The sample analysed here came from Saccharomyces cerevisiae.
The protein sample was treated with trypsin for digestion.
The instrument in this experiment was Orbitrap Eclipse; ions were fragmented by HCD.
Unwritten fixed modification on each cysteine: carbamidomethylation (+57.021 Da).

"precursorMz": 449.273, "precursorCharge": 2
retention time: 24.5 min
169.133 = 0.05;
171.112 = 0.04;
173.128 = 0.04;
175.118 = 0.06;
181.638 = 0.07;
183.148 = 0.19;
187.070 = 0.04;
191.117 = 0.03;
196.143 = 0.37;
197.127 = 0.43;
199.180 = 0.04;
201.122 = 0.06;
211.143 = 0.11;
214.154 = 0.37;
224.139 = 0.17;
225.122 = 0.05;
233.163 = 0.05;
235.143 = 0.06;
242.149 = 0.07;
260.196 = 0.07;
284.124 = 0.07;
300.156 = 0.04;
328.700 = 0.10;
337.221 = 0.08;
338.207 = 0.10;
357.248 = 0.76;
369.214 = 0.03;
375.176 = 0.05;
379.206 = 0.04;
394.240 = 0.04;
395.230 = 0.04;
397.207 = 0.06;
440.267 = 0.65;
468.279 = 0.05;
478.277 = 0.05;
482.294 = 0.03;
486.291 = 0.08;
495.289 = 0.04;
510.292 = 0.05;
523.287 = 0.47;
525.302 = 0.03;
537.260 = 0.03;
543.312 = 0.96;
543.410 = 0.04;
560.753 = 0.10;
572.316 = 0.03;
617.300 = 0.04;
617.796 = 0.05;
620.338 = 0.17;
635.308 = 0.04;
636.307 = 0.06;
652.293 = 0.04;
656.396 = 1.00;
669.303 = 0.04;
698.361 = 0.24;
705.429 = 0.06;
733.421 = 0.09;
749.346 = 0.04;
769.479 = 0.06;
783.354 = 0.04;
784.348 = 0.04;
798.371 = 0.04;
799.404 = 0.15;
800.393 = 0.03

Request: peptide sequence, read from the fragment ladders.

The precursor has m/z 449.273 and charge 2+, which gives a neutral mass of 896.531 Da.

In the y series, reading runs from the C-terminus and begins at water plus a proton (19.018):
y2 260.196: +241.178 = a gap that fits K + L/I (order open)
y3 357.248: +97.052 = P
y4 486.291: +129.043 = E
y5 543.312: +57.021 = G
y6 656.396: +113.084 = L/I
y7 769.479: +113.083 = L/I
Intact peptide (MH+) less the final y ion: 128.06 = Q

That gives QLLGEP<gap 241.178>; these steps do not settle the rest. L is written for L/I.

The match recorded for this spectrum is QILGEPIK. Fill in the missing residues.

The gap of 241.178 is IK, calculated 241.179.
The peptide's calculated mass is 896.533 Da.

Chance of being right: 0.99
Fragment ions: [(171.112, "int(LG)"), (183.148, "int(PI-CO)"), (187.070, "int(GE)"), (211.143, "int(PI)"), (214.154, "a2"), (224.139, "b2-H2O"), (225.122, "b2-NH3"), (242.149, "b2"), (260.196, "y2"), (284.124, "int(GEP)"), (300.156, "int(LGE)"), (328.700, "y6++"), (337.221, "b3-H2O"), (338.207, "b3-NH3"), (357.248, "y3"), (394.240, "b4-H2O"), (395.230, "b4-NH3"), (397.207, "int(LGEP)"), (440.267, "precursor-H2O++"), (468.279, "y4-H2O"), (486.291, "y4"), (523.287, "b5-H2O"), (525.302, "y5-H2O"), (543.312, "y5"), (620.338, "b6-H2O"), (656.396, "y6"), (733.421, "b7-H2O"), (769.479, "y7")]